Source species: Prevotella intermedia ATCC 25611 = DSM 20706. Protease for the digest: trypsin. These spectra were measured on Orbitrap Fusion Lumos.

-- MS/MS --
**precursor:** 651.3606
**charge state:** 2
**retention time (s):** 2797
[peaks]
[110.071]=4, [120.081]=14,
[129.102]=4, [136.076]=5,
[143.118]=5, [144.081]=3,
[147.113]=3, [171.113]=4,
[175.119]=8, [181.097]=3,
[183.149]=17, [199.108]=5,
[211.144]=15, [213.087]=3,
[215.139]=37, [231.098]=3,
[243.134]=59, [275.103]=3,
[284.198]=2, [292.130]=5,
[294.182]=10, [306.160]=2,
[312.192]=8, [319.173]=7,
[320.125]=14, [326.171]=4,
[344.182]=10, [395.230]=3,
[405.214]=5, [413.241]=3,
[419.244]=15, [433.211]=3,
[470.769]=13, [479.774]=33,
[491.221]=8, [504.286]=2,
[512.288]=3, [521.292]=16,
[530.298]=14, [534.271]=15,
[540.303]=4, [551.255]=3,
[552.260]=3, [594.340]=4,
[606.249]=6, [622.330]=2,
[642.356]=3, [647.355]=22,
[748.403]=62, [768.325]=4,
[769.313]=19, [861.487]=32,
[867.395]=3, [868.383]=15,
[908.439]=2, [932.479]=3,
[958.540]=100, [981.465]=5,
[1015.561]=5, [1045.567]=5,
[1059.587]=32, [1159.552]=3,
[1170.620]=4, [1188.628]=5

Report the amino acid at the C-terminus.
Arginine [R].

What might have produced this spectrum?
LETPLTIDIMR (near certain)

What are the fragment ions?
171.113: internal TP-CO, 175.119: y1, 181.097: internal TP-H2O, 183.149: internal PL-CO, 199.108: internal TP, 211.144: internal PL, 213.087: internal ET-H2O, 215.139: a2, 231.098: internal ET, 243.134: b2, 294.182: internal TPL-H2O, 306.160: y2, 312.192: internal TPL, 326.171: b3-H2O, 344.182: b3, 413.241: internal TPLT, 419.244: y3, 470.769: y8-H2O++, 479.774: y8++, 521.292: y9-H2O++, 530.298: y9++, 534.271: y4, 540.303: internal PLTID, 642.356: precursor-H2O++, 647.355: y5, 748.403: y6, 861.487: y7, 958.540: y8, 1059.587: y9, 1170.620: y10-H2O, 1188.628: y10

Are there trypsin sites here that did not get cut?
No.

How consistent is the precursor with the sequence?
+0.4 ppm, based on a calculated m/z of 651.3603.

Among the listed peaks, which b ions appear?
b2 and b3.